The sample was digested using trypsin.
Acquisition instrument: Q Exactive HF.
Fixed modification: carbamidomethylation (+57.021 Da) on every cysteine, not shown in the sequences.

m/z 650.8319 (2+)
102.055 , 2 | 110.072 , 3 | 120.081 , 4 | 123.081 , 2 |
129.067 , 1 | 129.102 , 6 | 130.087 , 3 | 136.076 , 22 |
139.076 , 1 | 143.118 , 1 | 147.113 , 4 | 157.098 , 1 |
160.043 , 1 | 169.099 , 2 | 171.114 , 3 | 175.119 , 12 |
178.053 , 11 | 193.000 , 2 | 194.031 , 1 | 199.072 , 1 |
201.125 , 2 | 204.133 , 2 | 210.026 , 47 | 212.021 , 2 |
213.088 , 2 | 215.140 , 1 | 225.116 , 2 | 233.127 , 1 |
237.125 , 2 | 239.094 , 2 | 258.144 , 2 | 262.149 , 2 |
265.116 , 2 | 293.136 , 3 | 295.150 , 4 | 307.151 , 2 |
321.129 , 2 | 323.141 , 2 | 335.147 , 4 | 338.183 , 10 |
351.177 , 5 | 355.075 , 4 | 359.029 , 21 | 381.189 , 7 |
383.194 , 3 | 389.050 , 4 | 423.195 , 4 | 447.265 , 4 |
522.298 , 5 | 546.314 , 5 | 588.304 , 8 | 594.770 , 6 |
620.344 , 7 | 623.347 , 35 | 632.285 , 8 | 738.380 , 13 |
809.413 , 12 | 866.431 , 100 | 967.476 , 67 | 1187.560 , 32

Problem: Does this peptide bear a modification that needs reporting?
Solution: None to report.

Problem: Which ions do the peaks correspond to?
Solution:
y(1) 175.119
y(2) 338.183
y(4) 522.298
y(5) 623.347
y(6) 738.380
y(7) 809.413
y(8) 866.431
y(9) 967.476
y(11) 1187.560
b(2) 171.114
a(2) 143.118
int GA 129.067
int TI 215.140
int YT 265.116
imm Y 136.076

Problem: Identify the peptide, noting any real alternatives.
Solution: LGYTGADTIAYR (prob. 99%)

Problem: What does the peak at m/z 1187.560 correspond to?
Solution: m/z 1187.560 corresponds to y(11), i.e. the last 11 residues (GYTGADTIAYR), charge 1+.